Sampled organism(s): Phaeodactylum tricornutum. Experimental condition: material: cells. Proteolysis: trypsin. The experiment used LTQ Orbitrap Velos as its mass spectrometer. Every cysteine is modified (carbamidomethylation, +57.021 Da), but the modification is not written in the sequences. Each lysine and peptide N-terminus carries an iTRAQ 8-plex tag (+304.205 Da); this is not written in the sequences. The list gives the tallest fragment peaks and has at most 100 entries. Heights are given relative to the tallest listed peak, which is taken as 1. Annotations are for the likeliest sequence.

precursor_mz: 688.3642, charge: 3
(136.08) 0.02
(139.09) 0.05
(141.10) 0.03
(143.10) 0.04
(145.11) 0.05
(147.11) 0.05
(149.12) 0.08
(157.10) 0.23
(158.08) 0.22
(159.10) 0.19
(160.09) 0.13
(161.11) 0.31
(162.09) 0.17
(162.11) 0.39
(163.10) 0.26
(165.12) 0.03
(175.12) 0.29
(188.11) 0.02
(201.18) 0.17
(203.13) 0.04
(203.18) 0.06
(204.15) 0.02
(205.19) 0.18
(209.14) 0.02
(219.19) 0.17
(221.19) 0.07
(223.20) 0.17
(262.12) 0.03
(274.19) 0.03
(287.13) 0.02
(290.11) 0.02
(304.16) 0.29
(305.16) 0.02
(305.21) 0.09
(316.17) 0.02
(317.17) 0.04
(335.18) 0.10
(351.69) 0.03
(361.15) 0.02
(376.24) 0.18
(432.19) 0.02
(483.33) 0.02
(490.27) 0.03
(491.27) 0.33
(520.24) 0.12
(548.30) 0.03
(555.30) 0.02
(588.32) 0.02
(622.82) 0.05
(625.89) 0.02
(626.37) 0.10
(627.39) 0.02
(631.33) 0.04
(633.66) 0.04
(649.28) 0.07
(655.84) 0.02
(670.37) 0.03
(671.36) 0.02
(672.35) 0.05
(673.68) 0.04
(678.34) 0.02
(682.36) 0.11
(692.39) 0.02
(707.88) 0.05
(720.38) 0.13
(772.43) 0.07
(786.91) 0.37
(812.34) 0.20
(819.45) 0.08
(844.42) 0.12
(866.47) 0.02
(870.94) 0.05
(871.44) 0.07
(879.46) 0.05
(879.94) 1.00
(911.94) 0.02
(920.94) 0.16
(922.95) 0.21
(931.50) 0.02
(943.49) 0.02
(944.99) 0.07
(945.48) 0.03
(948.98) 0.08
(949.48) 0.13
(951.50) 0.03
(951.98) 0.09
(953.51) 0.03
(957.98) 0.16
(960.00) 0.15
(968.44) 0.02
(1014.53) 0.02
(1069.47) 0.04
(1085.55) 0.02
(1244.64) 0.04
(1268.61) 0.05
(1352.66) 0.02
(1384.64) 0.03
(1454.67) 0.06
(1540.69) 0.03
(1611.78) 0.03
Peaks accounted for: 786.91 y11++; 491.27 b2; 304.16 y2; 175.12 y1; 812.34 y6; 376.24 b1; 720.38 b5; 520.24 y4; 844.42 y12++; 682.36 p-H2O+++; 626.37 b7++; 819.45 b6; 772.43 b9++; 649.28 y5; 944.99 b12++; 707.88 y9++; 622.82 y7++; 672.35 y8++; 1244.64 y7; 631.33 b4-H2O; 548.30 b3; 287.13 y2-NH3; 136.08 imm. Y; 692.39 a5
Candidates, best first:
#1 ADGTAVKYESEER, 0.99
Elemental formula: C74[13C]14H143N23[15N]2O31
Theoretical neutral mass: 2062.0792 Da
Precursor mass error: -4.1 ppm
Matched intensity: 30%
Bond coverage: 11 of 12
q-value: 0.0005
Organism: Phaeodactylum tricornutum
Neutral mass: 2062.071 Da
Residues the ladder does not order: S10-E11